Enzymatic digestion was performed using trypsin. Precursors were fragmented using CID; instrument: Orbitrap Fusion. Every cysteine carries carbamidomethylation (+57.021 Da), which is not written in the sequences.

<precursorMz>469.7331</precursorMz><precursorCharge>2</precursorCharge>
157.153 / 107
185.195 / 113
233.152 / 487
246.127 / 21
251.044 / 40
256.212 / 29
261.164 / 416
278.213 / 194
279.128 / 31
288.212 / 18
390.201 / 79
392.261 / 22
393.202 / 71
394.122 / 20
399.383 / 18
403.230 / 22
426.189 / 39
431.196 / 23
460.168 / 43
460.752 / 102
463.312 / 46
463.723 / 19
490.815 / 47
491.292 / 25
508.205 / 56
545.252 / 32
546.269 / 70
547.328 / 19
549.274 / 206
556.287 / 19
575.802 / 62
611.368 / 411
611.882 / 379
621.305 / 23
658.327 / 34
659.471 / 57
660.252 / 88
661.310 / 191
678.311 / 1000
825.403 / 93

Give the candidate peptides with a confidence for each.
* LFEGVDMK, high, 99%

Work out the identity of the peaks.
678.311 y6+
261.164 b2+
549.274 y5+
661.310 b6+
825.403 y7+
390.201 b3+

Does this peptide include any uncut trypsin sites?
It has none.

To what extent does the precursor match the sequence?
Calculated m/z: 469.7362; error: -6.7 ppm.